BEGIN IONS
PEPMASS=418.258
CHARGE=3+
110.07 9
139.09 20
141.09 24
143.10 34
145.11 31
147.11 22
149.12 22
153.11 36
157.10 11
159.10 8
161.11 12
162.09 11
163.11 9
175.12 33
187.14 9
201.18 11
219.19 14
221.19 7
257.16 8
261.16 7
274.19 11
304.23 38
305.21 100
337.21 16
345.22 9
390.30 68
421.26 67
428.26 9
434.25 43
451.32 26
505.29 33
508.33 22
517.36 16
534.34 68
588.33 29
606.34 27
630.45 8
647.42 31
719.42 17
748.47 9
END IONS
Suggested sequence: [+304.2054]-EATLIFVR
Reliability: high
Chemical formula: C51[13C]7H97N14[15N]O15
Theoretical neutral mass: 1251.7494 Da
Source protein: PUM-HD domain-containing protein (PTTT1_LOCUS25098, A0A8J9S7U6)
Species: Phaeodactylum tricornutum
Neutral mass: 1251.752 Da
Order not fixed by the main ion series: none
Annotation:
* 175.12 = y1
* 274.19 = y2
* 421.26 = y3
* 534.34 = y4
* 647.42 = y5
* 748.47 = y6
* 434.25 = b1
* 505.29 = b2
* 606.34 = b3
* 719.42 = b4
* 257.16 = y2-NH3
* 588.33 = b3-H2O
* 305.21 = whole tag

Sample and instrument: The sample was sourced from Phaeodactylum tricornutum. The sample: material: cells. Digestion of the proteins employed trypsin. Measurements were performed with LTQ Orbitrap Velos as the instrument.